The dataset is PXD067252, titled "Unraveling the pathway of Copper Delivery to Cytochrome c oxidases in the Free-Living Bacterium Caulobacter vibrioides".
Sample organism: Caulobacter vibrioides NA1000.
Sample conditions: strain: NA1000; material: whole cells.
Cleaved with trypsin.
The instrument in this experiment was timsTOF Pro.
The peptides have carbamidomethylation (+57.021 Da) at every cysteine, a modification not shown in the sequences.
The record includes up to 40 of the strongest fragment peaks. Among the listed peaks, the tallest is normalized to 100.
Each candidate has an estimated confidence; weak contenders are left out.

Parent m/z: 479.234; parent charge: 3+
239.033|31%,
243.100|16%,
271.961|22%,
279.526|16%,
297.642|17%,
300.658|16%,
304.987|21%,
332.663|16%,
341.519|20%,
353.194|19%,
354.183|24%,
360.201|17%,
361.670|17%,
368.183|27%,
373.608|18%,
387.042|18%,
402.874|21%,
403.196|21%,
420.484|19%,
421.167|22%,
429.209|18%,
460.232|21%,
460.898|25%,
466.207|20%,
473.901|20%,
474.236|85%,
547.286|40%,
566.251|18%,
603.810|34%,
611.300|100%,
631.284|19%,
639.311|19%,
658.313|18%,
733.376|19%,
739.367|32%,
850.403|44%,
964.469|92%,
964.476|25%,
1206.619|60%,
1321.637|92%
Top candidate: GGN(+0.98)GGKPQQHNANR
Posterior probability: 85%
Competing matches: GGNGGKPQQHNANR as its M+1 isotope 10%
The 1 Da shift has two readings: isotope or deamidation.
Modified residues: deamidation on N3
Elemental formula: C56H90N24O21
Theoretical neutral mass: 1434.6712 Da
Share of listed intensity explained: 53%
Cleavages seen: 8 of 13
Source protein: DUF4167 domain-containing protein (CCNA_00920, A0A0H3C6N5)
Residues: 17-30
Residues whose order the peaks leave open: G4-K6, P7-Q8, A12-N13
Annotation, taking the likeliest candidate:
239.033|31% = ?,
243.100|16% = ?,
271.961|22% = ?,
279.526|16% = ?,
297.642|17% = y5-NH3++,
300.658|16% = ?,
304.987|21% = ?,
332.663|16% = ?,
341.519|20% = ?,
353.194|19% = ?,
354.183|24% = ?,
360.201|17% = y3,
361.670|17% = y6-NH3++,
368.183|27% = ?,
373.608|18% = ?,
387.042|18% = ?,
402.874|21% = y11+++,
403.196|21% = ?,
420.484|19% = ?,
421.167|22% = ?,
429.209|18% = ?,
460.232|21% = ?,
460.898|25% = ?,
466.207|20% = ?,
473.901|20% = ?,
474.236|85% = y4,
547.286|40% = ?,
566.251|18% = ?,
603.810|34% = y11++,
611.300|100% = y5,
631.284|19% = b13++,
639.311|19% = ?,
658.313|18% = ?,
733.376|19% = ?,
739.367|32% = y6,
850.403|44% = y7-NH3,
964.469|92% = y8,
964.476|25% = ?,
1206.619|60% = y11,
1321.637|92% = y12